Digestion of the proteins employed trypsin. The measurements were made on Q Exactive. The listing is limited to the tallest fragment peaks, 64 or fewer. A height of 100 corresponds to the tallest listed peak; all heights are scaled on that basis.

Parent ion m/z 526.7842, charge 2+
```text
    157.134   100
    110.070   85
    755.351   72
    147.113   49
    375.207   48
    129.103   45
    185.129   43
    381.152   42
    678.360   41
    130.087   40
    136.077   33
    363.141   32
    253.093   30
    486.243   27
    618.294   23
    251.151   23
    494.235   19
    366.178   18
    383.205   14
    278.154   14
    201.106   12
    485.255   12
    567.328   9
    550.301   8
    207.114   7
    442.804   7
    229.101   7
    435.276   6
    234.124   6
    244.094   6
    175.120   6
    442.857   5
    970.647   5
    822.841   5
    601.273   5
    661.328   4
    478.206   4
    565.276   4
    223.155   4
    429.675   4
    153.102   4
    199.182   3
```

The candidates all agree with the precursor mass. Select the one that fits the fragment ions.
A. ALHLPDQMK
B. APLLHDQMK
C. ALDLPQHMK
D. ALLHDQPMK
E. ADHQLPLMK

D, that is, ALLHDQPMK.

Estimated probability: 0.99
Matched peaks:
mz,ion
110.070,imm(H)
129.103,y1-H2O
130.087,y1-NH3
147.113,y1
157.134,a2
185.129,b2
201.106,int. PM-CO
223.155,int. LH-CO
229.101,int. PM
244.094,int. DQ
251.151,int. LH
253.093,int. HD
278.154,y2
366.178,int. LHD
375.207,y3
381.152,int. HDQ
435.276,b4
478.206,int. HDQP
485.255,y4-H2O
486.243,y4-NH3
494.235,int. LHDQ
550.301,b5
601.273,y5-NH3
618.294,y5
661.328,b6-NH3
678.360,b6
755.351,y6